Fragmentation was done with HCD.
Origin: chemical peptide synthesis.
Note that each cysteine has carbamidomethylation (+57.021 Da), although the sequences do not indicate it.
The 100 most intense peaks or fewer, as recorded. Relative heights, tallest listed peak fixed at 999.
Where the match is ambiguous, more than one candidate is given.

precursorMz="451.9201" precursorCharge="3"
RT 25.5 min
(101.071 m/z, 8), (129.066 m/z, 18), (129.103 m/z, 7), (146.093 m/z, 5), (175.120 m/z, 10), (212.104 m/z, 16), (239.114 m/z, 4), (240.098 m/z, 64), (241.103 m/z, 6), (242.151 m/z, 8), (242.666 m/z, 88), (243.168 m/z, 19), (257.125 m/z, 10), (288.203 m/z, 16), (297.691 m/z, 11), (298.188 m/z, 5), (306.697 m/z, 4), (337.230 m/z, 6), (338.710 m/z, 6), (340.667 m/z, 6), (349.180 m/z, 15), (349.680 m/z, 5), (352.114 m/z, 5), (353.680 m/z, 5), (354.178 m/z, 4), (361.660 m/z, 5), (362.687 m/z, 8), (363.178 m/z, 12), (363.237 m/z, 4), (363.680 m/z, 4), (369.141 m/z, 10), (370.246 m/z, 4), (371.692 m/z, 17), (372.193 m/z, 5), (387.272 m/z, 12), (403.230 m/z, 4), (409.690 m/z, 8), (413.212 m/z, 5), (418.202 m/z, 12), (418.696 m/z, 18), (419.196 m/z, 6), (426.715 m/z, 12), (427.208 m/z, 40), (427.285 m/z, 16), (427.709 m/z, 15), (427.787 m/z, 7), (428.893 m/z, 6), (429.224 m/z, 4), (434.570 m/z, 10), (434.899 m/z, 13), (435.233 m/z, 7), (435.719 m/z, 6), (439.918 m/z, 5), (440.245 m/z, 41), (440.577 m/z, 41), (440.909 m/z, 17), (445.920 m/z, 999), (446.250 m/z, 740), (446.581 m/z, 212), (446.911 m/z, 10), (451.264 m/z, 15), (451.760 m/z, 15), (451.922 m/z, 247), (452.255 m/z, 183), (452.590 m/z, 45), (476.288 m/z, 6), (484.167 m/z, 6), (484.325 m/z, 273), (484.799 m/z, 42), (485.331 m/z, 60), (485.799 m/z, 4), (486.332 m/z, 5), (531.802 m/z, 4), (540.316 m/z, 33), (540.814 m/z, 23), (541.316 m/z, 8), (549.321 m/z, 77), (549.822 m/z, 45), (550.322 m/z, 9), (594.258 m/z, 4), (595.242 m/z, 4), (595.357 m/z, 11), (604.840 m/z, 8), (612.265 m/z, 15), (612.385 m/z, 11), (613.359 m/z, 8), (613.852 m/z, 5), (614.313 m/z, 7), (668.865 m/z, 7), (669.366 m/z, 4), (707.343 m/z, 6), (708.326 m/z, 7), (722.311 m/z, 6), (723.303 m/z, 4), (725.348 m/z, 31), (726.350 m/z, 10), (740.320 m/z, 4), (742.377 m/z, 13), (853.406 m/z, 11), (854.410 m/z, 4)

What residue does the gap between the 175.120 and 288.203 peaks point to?
The spacing comes out at 113.083. That corresponds to leucine or isoleucine (L/I), residue mass 113.084.

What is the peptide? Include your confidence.
1. QQEDKLQPVLR: high, 99%

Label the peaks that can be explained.
101.071 = a1, 175.120 = y1, 239.114 = b2-18, 240.098 = b2-17, 241.103 = b2-17 iso1, 242.151 = internal LQ, 242.666 = y4^2, 243.168 = y4^2 iso1, 257.125 = b2, 288.203 = y2, 306.697 = y5^2, 362.687 = b6-18^2, 363.178 = b6-17^2, 363.237 = y6^2, 363.680 = b6-17^2 iso1, 369.141 = b3-17, 370.246 = y3-17, 371.692 = b6^2, 372.193 = b6^2 iso1, 387.272 = y3, 426.715 = b7-18^2, 427.208 = b7-17^2, 427.285 = y7^2, 427.709 = b7-17^2 iso1, 427.787 = y7^2 iso1, 435.719 = b7^2, 445.920 = p-18^3, 451.922 = p^3, 452.255 = p^3 iso1, 452.590 = p^3 iso2, 476.288 = y8-17^2, 484.167 = b4-17, 484.325 = y4, 484.799 = y8^2, 485.331 = y4 iso1, 486.332 = y4 iso2, 540.316 = y9-18^2, 540.814 = y9-18^2 iso1, 541.316 = y9-18^2 iso2, 549.321 = y9^2, 549.822 = y9^2 iso1, 550.322 = y9^2 iso2, 595.357 = y5-17, 604.840 = y10-17^2, 612.265 = b5-17, 612.385 = y5, 725.348 = b6-17, 726.350 = b6-17 iso1, 742.377 = b6, 853.406 = b7-17, 854.410 = b7-17 iso1

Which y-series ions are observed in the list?
y1, y2, y3, y4, y5, y6, y7, y8 and y9.

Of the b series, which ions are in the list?
b2, b6 and b7.